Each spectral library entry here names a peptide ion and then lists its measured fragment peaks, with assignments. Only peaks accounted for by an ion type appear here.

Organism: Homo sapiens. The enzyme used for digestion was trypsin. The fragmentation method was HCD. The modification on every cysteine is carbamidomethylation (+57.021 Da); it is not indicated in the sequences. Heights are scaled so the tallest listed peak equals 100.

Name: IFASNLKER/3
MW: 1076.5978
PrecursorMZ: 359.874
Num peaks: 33
84.045 2 immonium E-H2O
84.081 3 immonium K-NH3
86.097 100 immonium L/I
87.056 6 immonium N
112.087 3 immonium R-NH3
120.081 48 immonium F
131.081 4 internal-AS-CO
158.092 2 y1-NH3
159.076 4 internal-AS
175.119 23 y1
191.118 19 internal-FA-CO
202.082 3 internal-SN
219.113 10 internal-FA
233.165 14 a2
261.159 2 b2
273.119 3 internal-ASN
304.161 9 y2
321.682 3 y5-NH3(2+)
330.194 6 y5(2+)
364.706 2 y6-H2O(2+)
365.199 3 y6-NH3(2+)
373.711 24 y6(2+)
400.225 6 y7-H2O(2+)
409.230 33 y7(2+)
432.257 12 y3
473.760 4 y8-H2O(2+)
482.764 25 y8(2+)
545.340 8 y4
642.356 3 y5-NH3
659.382 9 y5
729.390 4 y6-NH3
746.415 23 y6
817.453 7 y7
Match confidence: 99%

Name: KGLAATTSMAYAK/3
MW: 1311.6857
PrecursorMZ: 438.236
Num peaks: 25
129.102 49 y1-H2O
130.086 13 y1-NH3
136.075 36 immonium Y
143.081 14 internal-AA
147.112 33 y1
171.112 10 internal-GL
191.084 9 internal-SM-CO
207.112 9 internal-AY-CO
218.151 63 y2
219.080 9 internal-SM
235.107 8 internal-AY
242.148 8 internal-GLA
262.661 8 b6-H2O(2+)
290.117 10 internal-SMA
370.244 31 b4
381.212 35 y3
441.281 70 b5
452.251 100 y4
524.319 51 b6-H2O
542.327 31 b6
583.289 47 y5
625.363 16 b7-H2O
643.370 12 b7
670.320 82 y6
771.365 18 y7
Match confidence: 99%

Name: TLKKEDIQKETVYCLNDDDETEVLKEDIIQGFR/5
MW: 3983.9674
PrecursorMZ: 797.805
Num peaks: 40
379.207 14 y3
486.255 6 internal-KEDI
507.270 39 y4
516.616 5 y13(3+)
553.299 7 y9(2+)
579.634 19 b14(3+)
579.969 28 b14(3+) iso1
609.844 16 y10(2+)
617.336 5 b15(3+)
620.350 21 y5
655.348 13 b16(3+)
659.380 8 y11(2+)
698.400 5 b12-H2O(2+)
698.887 6 b12-NH3(2+)
707.404 38 b12(2+)
716.399 5 y6-NH3
723.898 18 y12(2+)
733.431 15 y6
774.429 35 y13(2+)
788.932 54 b13(2+)
794.395 8 precursor-NH3(5+)
828.480 7 b7
838.946 21 y14(2+)
848.467 7 y7
860.445 5 b14-NH3(2+)
868.944 63 b14(2+)
896.458 47 y15(2+)
925.501 25 b15(2+)
953.970 46 y16(2+)
977.499 24 y8
982.503 5 b16(2+)
1011.490 69 y17(2+)
1059.504 19 y18-H2O(2+)
1060.001 29 y18-NH3(2+)
1068.510 100 y18(2+)
1105.592 21 y9
1116.538 25 y19-NH3(2+)
1125.046 31 y19(2+)
1205.055 5 y20(2+)
1218.688 8 y10
Match confidence: 99%

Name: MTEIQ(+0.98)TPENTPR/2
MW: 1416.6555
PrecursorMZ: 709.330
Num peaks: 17
175.119 7 y1
205.100 13 a2
213.087 8 internal-TE-H2O
215.085 27 b2-H2O
231.096 7 internal-TE
233.095 10 b2
272.172 9 y2
344.127 44 b3-H2O
357.182 7 y6(2+)
362.138 34 b3
616.309 10 y5
713.353 99 y6
814.407 62 y7
925.433 12 y8-H2O
943.449 100 y8
1056.526 37 y9
1185.571 14 y10
Match confidence: 90%